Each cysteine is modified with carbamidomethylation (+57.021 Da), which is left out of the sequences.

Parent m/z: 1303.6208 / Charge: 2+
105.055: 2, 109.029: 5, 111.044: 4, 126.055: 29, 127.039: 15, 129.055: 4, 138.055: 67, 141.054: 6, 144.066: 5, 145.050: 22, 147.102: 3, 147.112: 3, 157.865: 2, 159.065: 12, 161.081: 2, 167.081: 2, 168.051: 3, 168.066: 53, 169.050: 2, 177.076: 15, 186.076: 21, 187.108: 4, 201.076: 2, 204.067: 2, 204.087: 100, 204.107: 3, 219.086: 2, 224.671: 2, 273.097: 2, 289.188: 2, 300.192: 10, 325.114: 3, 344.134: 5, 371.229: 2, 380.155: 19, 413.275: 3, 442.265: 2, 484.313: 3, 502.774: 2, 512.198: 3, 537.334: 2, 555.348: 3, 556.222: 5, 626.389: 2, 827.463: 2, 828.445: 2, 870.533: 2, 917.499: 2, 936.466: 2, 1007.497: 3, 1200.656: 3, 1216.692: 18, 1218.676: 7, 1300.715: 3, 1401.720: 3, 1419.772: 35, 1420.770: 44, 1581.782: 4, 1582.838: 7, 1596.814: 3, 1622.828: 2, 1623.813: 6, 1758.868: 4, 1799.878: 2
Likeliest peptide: SVIIAAANSTAAK carrying about 1388 Da of N-glycan of unsettled composition, taking the precursor as the M+2 isotope peak - strong
Ions assigned: 138.055 is ox HexNAc fragment; 144.066 is ox HexNAc fragment; 147.112 is y(1); 168.066 is ox HexNAc-2H2O; 186.076 is ox HexNAc-H2O; 187.108 is b(2); 204.087 is ox HexNAc; 289.188 is y(3); 300.192 is b(3); 413.275 is b(4); 484.313 is b(5); 512.198 is ox HexHexNAcFuc; 537.334 is b(6)-H2O; 555.348 is b(6); 626.389 is b(7); 827.463 is b(9); 917.499 is y(10); 1216.692 is Y0; 1419.772 is Y1; 1420.770 is Y1 M+1; 1622.828 is Y2

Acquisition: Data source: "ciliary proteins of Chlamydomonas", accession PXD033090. The sample derives from Chlamydomonas reinhardtii. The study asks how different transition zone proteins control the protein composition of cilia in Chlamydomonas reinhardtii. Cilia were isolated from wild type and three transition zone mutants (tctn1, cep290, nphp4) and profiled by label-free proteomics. The sample: strain: 21gr (CC-1690, mt+); genotype: wild type; material: cilia. The digestion used trypsin. The fragmentation method was HCD, and the measurements were made on Q Exactive HF.